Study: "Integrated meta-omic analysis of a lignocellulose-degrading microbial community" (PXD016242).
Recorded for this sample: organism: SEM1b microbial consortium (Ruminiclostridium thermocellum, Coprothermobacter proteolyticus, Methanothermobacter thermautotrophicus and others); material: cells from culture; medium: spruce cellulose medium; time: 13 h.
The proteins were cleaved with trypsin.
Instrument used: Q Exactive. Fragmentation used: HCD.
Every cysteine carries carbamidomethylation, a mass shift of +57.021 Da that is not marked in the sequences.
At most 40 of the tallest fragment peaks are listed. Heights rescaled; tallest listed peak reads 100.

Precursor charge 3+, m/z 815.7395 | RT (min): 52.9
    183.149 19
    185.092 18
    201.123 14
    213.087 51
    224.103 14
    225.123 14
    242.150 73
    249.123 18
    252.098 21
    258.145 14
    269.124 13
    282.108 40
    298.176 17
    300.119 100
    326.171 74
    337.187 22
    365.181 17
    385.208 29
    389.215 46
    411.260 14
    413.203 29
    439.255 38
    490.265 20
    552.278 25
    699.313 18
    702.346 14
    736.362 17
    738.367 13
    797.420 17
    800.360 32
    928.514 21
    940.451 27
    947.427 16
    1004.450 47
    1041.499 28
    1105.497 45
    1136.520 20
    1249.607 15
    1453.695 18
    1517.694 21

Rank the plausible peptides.
- IQFTPDILPSDITGFTM[Oxidation]YNQK (0.99)

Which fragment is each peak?
b2-NH3 at 225.123, b2 at 242.150, y2-NH3 at 258.145, PSD-H2O internal at 282.108, LPS internal at 298.176, PSD internal at 300.119, PDI internal at 326.171, b3 at 389.215, ILPS internal at 411.260, LPSD internal at 413.203, PDIL internal at 439.255, b4 at 490.265, y4 at 552.278, y5 at 699.313, b6 at 702.346, y6-CH4SO at 736.362, b7-H2O at 797.420, y6 at 800.360, b8 at 928.514, y8-CH4SO at 940.451, y7 at 947.427, y8 at 1004.450, y9-CH4SO at 1041.499, y9 at 1105.497, y13-CH4SO at 1453.695, y13 at 1517.694

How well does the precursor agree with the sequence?
Theoretical m/z = 815.7384, thus error = +1.4 ppm.